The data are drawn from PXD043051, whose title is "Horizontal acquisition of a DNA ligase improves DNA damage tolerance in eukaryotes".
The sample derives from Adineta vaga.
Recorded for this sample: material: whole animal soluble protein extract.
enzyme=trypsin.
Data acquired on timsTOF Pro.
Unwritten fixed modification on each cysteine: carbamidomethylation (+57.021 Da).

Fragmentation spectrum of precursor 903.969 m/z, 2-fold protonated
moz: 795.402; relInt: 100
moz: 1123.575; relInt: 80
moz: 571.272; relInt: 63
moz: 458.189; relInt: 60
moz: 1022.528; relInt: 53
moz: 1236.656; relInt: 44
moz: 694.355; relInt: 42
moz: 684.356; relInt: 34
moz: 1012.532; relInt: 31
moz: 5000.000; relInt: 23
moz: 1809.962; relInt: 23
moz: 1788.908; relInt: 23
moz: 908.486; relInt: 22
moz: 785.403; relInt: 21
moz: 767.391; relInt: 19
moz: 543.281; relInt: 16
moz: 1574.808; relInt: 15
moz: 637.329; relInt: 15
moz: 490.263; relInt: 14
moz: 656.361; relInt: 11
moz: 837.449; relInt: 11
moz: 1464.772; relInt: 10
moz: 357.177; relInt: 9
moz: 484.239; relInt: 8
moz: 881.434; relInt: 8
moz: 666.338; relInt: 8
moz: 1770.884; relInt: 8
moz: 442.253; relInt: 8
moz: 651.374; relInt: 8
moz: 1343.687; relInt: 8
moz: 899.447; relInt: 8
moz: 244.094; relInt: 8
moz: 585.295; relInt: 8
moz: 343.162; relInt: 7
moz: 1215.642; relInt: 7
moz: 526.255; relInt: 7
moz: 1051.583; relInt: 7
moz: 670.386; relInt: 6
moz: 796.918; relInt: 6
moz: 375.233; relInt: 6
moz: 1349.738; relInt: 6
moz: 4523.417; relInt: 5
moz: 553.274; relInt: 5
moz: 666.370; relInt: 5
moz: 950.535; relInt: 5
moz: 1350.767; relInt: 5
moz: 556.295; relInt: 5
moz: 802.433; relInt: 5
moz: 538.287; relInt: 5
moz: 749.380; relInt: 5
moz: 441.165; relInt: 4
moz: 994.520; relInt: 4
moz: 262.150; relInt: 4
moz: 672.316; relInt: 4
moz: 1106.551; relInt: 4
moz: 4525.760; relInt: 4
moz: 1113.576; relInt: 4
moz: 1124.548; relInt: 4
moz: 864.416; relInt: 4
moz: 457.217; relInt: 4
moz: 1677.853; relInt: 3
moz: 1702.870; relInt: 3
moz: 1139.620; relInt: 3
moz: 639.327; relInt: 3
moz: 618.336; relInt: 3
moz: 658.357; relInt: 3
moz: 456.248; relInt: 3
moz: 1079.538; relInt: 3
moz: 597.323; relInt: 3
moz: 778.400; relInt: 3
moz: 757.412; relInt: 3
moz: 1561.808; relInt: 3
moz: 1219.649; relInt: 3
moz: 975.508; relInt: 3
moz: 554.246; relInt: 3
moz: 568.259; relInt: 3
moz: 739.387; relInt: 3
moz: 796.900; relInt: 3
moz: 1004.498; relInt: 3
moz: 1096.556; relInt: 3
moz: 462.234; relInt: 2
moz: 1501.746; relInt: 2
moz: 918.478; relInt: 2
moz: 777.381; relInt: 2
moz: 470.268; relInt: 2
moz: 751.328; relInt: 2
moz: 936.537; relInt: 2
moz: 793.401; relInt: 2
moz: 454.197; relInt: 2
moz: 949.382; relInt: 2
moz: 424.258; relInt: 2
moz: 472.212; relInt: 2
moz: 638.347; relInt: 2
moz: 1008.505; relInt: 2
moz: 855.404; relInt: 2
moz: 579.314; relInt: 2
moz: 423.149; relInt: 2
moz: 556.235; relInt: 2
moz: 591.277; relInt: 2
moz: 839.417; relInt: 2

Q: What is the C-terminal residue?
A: Arginine, R.

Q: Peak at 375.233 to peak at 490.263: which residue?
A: Difference 115.030, in line with aspartate (D) (residue mass 115.027).

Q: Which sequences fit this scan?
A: DVQDLLTNITGFDLSR (prob. 99%)

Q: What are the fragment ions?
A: y2 +SR at 262.150, y3 +L at 375.233, y4 +D at 490.263, y5 +F at 637.329, y6 +G at 694.355, y7 +T at 795.402, y8 +I at 908.486, y9 +N at 1022.528, y10 +T at 1123.575, y11 +L at 1236.656, y12 +L at 1349.738, y13 +D at 1464.772, y14²⁺ +Q at 796.918, b3 +DVQ at 343.162, b4 +D at 458.189, b5 +L at 571.272, b6 +L at 684.356, b7 +T at 785.403, b8 +N at 899.447, b9 +I at 1012.532, b10 +T at 1113.576, y7-H2O at 777.381, y10-NH3 at 1106.551, y12-H2O²⁺ at 666.370, y14-H2O at 1574.808, y15-H2O²⁺ at 837.449, b4-NH3 at 441.165, b5-NH3 at 554.246, b6-H2O at 666.338, b7-H2O at 767.391, b8-H2O at 881.434, b9-H2O at 994.520, b10-NH3 at 1096.556, a5 at 543.281, a6 at 656.361, a7 at 757.412, QD internal at 244.094, QDL internal at 357.177, VQDL internal at 456.248

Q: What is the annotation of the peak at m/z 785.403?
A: The peak at m/z 785.403 is the ion b7, which here means the first 7 residues (DVQDLLT), charge 1+.

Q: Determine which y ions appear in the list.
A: y2, y3, y4, y5, y6, y7, y8, y9, y10, y11, y12, y13 and y14.

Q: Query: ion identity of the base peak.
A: m/z 795.402 is identified as y7, representing the last 7 residues (TGFDLSR), charge 1+.

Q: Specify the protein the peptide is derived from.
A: Mitochondrial ribosomal protein s22 (B2ZF76), residues 41 to 56 (not unique: other genes encoding it, 5).